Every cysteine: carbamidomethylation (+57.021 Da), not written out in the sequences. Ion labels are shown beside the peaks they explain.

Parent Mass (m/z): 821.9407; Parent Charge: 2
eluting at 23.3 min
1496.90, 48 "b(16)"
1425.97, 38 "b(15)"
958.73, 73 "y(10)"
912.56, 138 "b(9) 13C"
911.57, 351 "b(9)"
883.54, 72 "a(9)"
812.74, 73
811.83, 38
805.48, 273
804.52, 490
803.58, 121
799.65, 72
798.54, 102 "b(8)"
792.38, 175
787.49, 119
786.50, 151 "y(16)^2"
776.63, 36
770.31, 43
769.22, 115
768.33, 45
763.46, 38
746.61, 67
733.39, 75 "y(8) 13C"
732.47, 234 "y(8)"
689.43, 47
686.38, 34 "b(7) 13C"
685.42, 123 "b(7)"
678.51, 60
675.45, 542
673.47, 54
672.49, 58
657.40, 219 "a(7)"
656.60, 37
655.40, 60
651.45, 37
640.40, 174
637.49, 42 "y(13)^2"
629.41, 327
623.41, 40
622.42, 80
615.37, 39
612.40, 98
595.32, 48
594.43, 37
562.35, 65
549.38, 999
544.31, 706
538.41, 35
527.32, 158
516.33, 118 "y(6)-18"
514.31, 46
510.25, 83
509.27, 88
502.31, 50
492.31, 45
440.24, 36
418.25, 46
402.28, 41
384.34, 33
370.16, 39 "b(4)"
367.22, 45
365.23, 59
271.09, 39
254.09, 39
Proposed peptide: ARAAAEN[Deamidated]IIPTSTGAAK
Confidence: 0.95
Alternatives: n/a
Mods: deamidation on N7; Molecular formula: C69H119N21O25; Calculated monoisotopic mass: 1641.8686 Da; Mass error: -1.1 ppm; Intensity explained: 23%; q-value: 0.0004; Protein: Glyceraldehyde-3-phosphate dehydrogenase 1 (gapA, P09124); Precursor neutral mass: 1641.867 Da

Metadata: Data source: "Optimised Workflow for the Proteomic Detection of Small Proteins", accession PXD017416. The sample is from Bacillus subtilis subsp. subtilis str. 168. Recorded for this sample: strain: 168 trp+; material: cells (intracellular proteins); extract: Lys-C digest; method: LTQ Orbitrap Elite, CID. MS/MS fragmentation: CID. The fragment scans are low resolution (about ±0.5 m/z).